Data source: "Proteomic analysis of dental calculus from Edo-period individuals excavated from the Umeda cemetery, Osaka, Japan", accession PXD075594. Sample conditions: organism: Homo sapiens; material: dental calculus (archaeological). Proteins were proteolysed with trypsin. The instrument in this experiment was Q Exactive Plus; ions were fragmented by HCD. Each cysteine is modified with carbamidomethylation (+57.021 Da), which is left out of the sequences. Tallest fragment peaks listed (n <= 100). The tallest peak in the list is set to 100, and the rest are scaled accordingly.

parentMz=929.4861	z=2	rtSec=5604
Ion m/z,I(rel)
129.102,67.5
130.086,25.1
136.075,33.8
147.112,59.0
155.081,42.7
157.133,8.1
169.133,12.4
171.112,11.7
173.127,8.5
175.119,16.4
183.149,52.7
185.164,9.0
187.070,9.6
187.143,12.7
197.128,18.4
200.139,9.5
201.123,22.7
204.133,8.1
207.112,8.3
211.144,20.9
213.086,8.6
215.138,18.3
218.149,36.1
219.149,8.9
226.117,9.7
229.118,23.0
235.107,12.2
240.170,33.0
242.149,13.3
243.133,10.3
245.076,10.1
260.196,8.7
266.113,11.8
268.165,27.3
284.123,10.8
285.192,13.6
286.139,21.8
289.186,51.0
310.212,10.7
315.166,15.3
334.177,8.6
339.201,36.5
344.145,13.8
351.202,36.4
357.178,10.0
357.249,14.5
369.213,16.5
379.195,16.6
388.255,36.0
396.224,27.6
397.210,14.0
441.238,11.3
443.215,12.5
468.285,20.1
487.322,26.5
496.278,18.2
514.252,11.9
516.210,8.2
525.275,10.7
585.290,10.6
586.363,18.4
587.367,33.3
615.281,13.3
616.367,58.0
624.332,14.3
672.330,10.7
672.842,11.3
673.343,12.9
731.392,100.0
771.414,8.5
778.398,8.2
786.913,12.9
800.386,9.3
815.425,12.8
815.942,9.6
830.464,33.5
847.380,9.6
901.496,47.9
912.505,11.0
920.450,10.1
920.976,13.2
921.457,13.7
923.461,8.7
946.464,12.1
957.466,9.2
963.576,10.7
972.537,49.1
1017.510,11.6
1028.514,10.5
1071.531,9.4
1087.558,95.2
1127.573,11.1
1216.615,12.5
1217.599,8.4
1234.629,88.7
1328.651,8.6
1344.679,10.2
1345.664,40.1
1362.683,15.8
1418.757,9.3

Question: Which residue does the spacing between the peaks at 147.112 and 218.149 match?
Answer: The distance between the peaks is 71.037, which fits the residue mass of alanine (A), 71.037.

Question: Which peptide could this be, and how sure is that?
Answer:
#1 VEGPIQFDAAVDEVVAAK [0.99]

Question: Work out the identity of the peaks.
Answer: 147.112 -> y1 +K, 218.149 -> y2 +A, 289.186 -> y3 +A, 388.255 -> y4 +V, 487.322 -> y5 +V, 616.367 -> y6 +E, 731.392 -> y7 +D, 830.464 -> y8 +V, 901.496 -> y9 +A, 972.537 -> y10 +A, 1087.558 -> y11 +D, 1234.629 -> y12 +F, 1362.683 -> y13 +Q, 786.913 -> y15++ +PI, 815.425 -> y16++ +G, 229.118 -> b2 +VE, 286.139 -> b3 +G, 496.278 -> b5 +PI, 624.332 -> b6 +Q, 771.414 -> b7 +F, 957.466 -> b9 +DA, 1028.514 -> b10 +A, 1127.573 -> b11 +V, 129.102 -> y1-H2O, 130.086 -> y1-NH3, 200.139 -> y2-H2O, 1216.615 -> y12-H2O, 1217.599 -> y12-NH3, 1344.679 -> y13-H2O, 1345.664 -> y13-NH3, 672.842 -> y13-H2O++, 673.343 -> y13-NH3++, 778.398 -> y15-NH3++, 201.123 -> a2, 920.976 -> parent-NH3++, 155.081 -> GP internal, 171.112 -> AV internal, 183.149 -> PI-CO internal, 187.070 -> EG internal, 211.144 -> PI internal, 242.149 -> IQ internal, 245.076 -> DE internal, 266.113 -> EGP-H2O internal, 268.165 -> GPI internal, 284.123 -> EGP internal, 339.201 -> PIQ internal, 344.145 -> VDE internal, 357.178 -> DAAV internal, 396.224 -> GPIQ internal, 397.210 -> EGPI internal, 443.215 -> VDEV internal, 672.330 -> PIQFDA internal

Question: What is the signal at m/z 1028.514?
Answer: m/z 1028.514 is b10: the first 10 residues (VEGPIQFDAA), charge 1+.

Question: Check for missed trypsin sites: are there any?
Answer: No missed sites.

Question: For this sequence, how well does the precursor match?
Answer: Referenced to the computed m/z of 929.4833, the error is +3.0 ppm.

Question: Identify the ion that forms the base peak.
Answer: m/z 731.392 corresponds to y7, i.e. the last 7 residues (DEVVAAK), charge 1+.